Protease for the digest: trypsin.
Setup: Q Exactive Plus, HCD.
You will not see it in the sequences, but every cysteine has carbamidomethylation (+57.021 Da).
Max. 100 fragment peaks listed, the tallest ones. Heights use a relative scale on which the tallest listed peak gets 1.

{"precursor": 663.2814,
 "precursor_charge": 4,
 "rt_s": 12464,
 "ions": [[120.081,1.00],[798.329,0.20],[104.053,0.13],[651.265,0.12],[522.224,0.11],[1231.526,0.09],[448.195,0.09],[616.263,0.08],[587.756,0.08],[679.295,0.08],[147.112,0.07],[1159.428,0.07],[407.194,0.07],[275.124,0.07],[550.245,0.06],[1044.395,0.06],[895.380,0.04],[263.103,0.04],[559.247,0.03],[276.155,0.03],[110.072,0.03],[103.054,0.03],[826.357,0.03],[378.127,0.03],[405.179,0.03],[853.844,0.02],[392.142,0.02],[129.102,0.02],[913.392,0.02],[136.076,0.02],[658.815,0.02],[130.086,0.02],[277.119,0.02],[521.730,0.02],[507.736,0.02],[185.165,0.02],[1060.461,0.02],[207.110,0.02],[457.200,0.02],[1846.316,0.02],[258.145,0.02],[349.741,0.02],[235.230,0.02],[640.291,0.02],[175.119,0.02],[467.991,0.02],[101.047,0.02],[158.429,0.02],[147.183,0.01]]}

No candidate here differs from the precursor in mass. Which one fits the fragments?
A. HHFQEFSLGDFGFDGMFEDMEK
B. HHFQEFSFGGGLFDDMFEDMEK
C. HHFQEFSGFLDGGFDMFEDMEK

B, sequence HHFQEFSFGGGLFDDMFEDMEK.

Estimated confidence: 99%
Explained peaks:
| m/z | ion |
|---|---|
| 104.053 | Imm-M |
| 110.072 | Imm-H |
| 120.081 | Imm-F |
| 129.102 | y1-H2O+ |
| 130.086 | y1-NH3+ |
| 147.112 | y1+ |
| 258.145 | y2-H2O+ |
| 263.103 | internal FD |
| 275.124 | b2+ |
| 276.155 | y2+ |
| 277.119 | internal EF |
| 378.127 | internal FDD |
| 392.142 | internal FED |
| 405.179 | internal FQE |
| 407.194 | y3+ |
| 448.195 | b7-H2O++ |
| 457.200 | b7++ |
| 521.730 | b8-H2O++ |
| 522.224 | y4+ |
| 550.245 | b4+ |
| 559.247 | b9++ |
| 587.756 | b10++ |
| 616.263 | b11++ |
| 651.265 | y5+ |
| 679.295 | b5+ |
| 798.329 | y6+ |
| 826.357 | b6+ |
| 895.380 | b7-H2O+ |
| 913.392 | b7+ |
| 1044.395 | y8+ |
| 1060.461 | b8+ |
| 1159.428 | y9+ |
| 1231.526 | b11+ |